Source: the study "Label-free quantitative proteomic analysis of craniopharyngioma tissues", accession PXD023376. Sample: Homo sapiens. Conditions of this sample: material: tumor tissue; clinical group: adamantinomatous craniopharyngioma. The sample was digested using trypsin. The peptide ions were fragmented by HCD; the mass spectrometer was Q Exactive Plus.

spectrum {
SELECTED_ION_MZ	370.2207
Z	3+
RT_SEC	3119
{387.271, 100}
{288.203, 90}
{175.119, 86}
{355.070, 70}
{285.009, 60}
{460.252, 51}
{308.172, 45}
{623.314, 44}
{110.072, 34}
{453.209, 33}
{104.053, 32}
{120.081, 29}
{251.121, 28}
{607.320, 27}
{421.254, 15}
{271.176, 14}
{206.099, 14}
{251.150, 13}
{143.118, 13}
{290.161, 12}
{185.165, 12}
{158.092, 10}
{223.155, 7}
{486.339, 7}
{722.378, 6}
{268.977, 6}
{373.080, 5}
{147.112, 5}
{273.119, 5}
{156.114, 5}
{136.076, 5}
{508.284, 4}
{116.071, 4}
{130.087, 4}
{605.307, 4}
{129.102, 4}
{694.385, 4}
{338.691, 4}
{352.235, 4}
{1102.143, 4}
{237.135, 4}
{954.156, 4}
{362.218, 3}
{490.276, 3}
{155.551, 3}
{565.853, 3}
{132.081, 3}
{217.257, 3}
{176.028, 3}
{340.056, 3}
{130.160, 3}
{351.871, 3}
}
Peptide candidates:
1. AVHLSDVVLR, probability 0.99
Mods: none | Calculated monoisotopic mass: 1107.6400 Da | Matched intensity: 57% | Bonds covered: 7 of 9 | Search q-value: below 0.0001
Marked peaks:
ion	m/z
immonium H	110.072
a2	143.118
y1-NH3	158.092
y1	175.119
int HL-CO	223.155
int VH	237.135
int HL	251.150
y2-NH3	271.176
y2	288.203
b3-H2O	290.161
b3	308.172
y3	387.271
b4	421.254
int HLSD	453.209
y4	486.339
b5-H2O	490.276
b5	508.284
b6-H2O	605.307
b6	623.314
a7	694.385
b7	722.378